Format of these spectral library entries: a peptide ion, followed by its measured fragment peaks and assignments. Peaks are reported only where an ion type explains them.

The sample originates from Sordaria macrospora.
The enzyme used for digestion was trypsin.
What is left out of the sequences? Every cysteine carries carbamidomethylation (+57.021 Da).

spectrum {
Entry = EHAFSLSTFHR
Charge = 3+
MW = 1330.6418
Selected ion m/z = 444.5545
peak_mz	Abundance (%)	annotation
110.069	19	imm. H
120.081	33	imm. F
156.592	2	y2^2
158.093	2	y1-17
173.129	6	int SL-28
175.119	33	y1
191.118	12	int AF-28
201.123	2	int SL
219.113	5	int AF
230.127	7	y3^2
249.098	33	b2-18
267.109	31	b2
271.645	2	y4-18^2
280.650	9	y4^2
285.133	5	int FH
295.152	7	y2-17
312.177	38	y2
320.134	22	b3-18
324.166	9	y5^2
338.145	22	b3
386.181	2	int TFH
424.218	2	y7^2
442.220	3	y3-17
459.246	60	y3
467.204	14	b4-18
485.212	10	b4
542.280	2	y4-18
554.235	37	b5-18
560.294	60	y4
572.247	22	b5
629.316	9	y5-18
630.304	3	y5-17
647.324	100	y5
667.318	8	b6-18
685.325	9	b6
754.357	4	b7-18
760.406	9	y6
829.430	3	y7-18
847.444	22	y7
}
Match confidence: 0.99

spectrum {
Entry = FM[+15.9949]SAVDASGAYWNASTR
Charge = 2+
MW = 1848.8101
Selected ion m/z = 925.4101
peak_mz	Abundance (%)	annotation
136.076	4	imm. Y
159.092	4	imm. W
175.119	13	y1
231.113	8	b2-64
235.075	6	int M[+15.9949]S
276.167	9	y2
295.111	56	b2
306.111	6	int M[+15.9949]SA
318.144	5	b3-64
363.200	9	y3
364.132	22	b3-18
382.143	23	b3
434.235	14	y4
435.170	33	b4-18
453.180	16	b4
488.249	14	b5-64
534.236	4	b5-18
548.278	27	y5
734.360	22	y6
897.415	35	y7
968.453	28	y8
1008.470	6	y9-17
1025.478	47	y9
1112.514	80	y10
1183.541	73	y11
1280.555	4	y12-18
1281.540	11	y12-17
1298.572	100	y12
1380.634	6	y13-17
1397.630	18	y13
1555.691	16	y15
}
Match confidence: 0.99

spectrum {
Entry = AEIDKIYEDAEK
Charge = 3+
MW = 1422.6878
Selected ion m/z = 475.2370
peak_mz	Abundance (%)	annotation
102.055	32	imm. E
129.102	66	y1-18
130.087	13	y1-17
136.076	19	imm. Y
147.113	21	y1
173.092	82	a2
201.087	39	b2
229.119	4	int ID
244.129	22	int DK
258.144	8	y2-18
276.155	7	y2
293.112	2	int YE
316.113	3	int EDA
347.192	15	y3
357.214	12	int IDK
408.140	3	int YED
462.218	16	y4
470.299	11	int IDKI
479.177	4	int YEDA
489.741	4	y8-17^2
547.258	4	y9-17^2
555.769	19	y9^2
573.251	2	y5-18
591.260	20	y5
603.310	3	y10-18^2
667.822	8	y11-18^2
670.371	3	b6
676.830	4	y11^2
754.325	100	y6
849.392	3	y7-18
867.410	65	y7
995.506	41	y8
1110.533	15	y9
1223.614	26	y10
}
Match confidence: 0.99

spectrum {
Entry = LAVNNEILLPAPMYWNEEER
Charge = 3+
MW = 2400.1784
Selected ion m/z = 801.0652
peak_mz	Abundance (%)	annotation
175.119	15	y1
183.149	8	int LP-28
201.106	21	int PM-28
211.144	4	int LP
215.139	4	int EI-28
229.100	24	int PM
243.134	3	int EI
244.092	3	int NE
304.162	10	y2
357.175	3	int NEI
358.136	6	int NNE
392.165	10	int PMY
397.191	4	int PAPM
433.202	4	y3
471.219	7	int NNEI
562.244	6	y4
624.295	10	b6-17
641.327	13	b6
676.291	32	y5
737.382	20	b7-17
754.410	19	b7
850.470	21	b8-17
862.370	59	y6
867.497	18	b8
963.546	8	b9-17
980.570	15	b9
1025.435	75	y7
1156.472	27	y8
1253.524	100	y9
1421.617	53	y11
}
Match confidence: 0.99

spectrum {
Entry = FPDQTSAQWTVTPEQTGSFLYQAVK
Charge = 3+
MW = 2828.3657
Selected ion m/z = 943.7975
peak_mz	Abundance (%)	annotation
201.123	10	int TV
227.102	22	int PE
230.114	4	int QT
246.181	9	y2
302.171	7	int TVT
317.220	10	y3
341.147	11	int PDQ
355.161	31	int PEQ
442.194	5	int PDQT
445.274	12	y4
456.209	15	int TPEQ
589.263	6	b5
608.343	22	y5
721.425	13	y6
729.320	12	b7-18
747.334	12	b7
858.378	7	b8-17
868.484	12	y7
875.386	34	b8
955.532	7	y8
1012.547	41	y9
1061.472	20	b9
1113.594	38	y10
1144.509	37	b10-18
1162.519	10	b10
1224.623	22	y11-17
1241.657	20	y11
1244.574	6	b11-17
1261.580	5	b11
1344.612	12	b12-18
1362.619	10	b12
1363.622	14	b12 isotope
1449.737	6	y13-18
1467.751	100	y13
1568.794	23	y14
}
Match confidence: 0.99

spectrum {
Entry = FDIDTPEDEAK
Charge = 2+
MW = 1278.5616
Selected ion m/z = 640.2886
peak_mz	Abundance (%)	annotation
120.081	86	imm. F
129.102	7	y1-18
130.086	2	y1-17
147.113	8	y1
199.108	1	int TP
201.123	12	y2-17
218.149	11	y2
227.102	5	int PE
229.118	15	int DI
235.108	44	a2
263.102	71	b2
316.114	2	int DEA
329.181	7	y3-18
330.169	7	y3-17
342.129	12	int PED
344.143	2	int DID
344.663	2	y6^2
347.191	11	y3
376.187	1	b3
395.185	2	y7^2
462.218	15	y4
471.169	16	int PEDE
491.210	7	b4
500.232	3	y9-18^2
542.208	12	int PEDEA
591.266	6	y5
670.300	4	y6-18
688.314	100	y6
771.362	6	y7-18
789.363	55	y7
886.378	17	y8-18
904.386	84	y8
999.457	5	y9-18
1017.475	31	y9
1132.496	18	y10
}
Match confidence: 0.99